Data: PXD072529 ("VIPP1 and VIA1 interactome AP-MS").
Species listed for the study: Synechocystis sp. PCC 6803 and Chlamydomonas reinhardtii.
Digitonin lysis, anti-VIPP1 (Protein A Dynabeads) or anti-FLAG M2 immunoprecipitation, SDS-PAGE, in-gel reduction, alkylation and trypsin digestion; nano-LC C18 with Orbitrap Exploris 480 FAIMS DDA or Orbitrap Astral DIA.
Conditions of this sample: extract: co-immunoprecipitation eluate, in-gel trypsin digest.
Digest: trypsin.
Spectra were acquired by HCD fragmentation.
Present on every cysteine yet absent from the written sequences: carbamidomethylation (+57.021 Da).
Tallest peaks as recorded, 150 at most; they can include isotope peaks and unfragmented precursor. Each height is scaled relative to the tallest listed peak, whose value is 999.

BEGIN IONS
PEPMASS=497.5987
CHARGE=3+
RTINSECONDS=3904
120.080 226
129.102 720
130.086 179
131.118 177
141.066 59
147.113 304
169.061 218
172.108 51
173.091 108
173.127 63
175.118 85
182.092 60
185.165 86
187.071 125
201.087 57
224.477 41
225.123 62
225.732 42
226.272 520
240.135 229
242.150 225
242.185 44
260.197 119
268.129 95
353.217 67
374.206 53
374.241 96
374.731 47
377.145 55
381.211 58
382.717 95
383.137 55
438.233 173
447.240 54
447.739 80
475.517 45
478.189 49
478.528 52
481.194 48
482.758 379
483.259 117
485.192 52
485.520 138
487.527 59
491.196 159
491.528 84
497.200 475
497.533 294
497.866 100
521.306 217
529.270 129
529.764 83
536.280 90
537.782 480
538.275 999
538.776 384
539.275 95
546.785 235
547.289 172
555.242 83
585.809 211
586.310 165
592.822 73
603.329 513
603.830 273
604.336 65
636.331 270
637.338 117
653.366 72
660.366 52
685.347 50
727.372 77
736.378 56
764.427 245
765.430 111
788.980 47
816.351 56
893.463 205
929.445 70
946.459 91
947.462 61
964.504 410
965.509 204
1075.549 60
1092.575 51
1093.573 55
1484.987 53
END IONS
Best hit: EGVLQAEKDFNLK (99%)
PTMs: none
Elemental formula: C66H107N17O22
Mass error: -2.3 ppm
Share of listed intensity explained: 64%
Cleavages seen: 11 of 12
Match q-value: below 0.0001
Protein: Plectin/eS10 N-terminal domain-containing protein (CHLRE_09g411100v5, A8J4Q3)
Protein positions: 18-30
Species: Chlamydomonas reinhardtii
Stretches of unproven order: E1-G2
Peak assignments:
y1 +K	147.113
y2 +L	260.197
y3 +N	374.241
y4 +F	521.306
y5 +D	636.331
y6 +K	764.427
y6(2+)	382.717
y7 +E	893.463
y7(2+)	447.240
y8 +A	964.504
y8(2+)	482.758
y9 +Q	1092.575
y9(2+)	546.785
y10(2+) +L	603.329
b2 +EG	187.071
y1-H2O	129.102
y1-NH3	130.086
y2-H2O	242.185
y6-NH3(2+)	374.206
y7-H2O(2+)	438.233
y9-NH3	1075.549
y9-H2O(2+)	537.782
y9-NH3(2+)	538.275
b2-H2O	169.061
b3-H2O	268.129
b4-H2O	381.211
int. AE-CO	173.091
int. AE	201.087
int. LQ	242.150
int. DFN	377.145
imm F	120.080
y8(2+) iso1	483.259
y9-NH3(2+) iso1	538.776
y9-NH3(2+) iso2	539.275
y9(2+) iso1	547.289
y10(2+) iso1	603.830
y10(2+) iso2	604.336
y5 iso1	637.338
y6 iso1	765.430
y8 iso1	965.509
y9 iso1	1093.573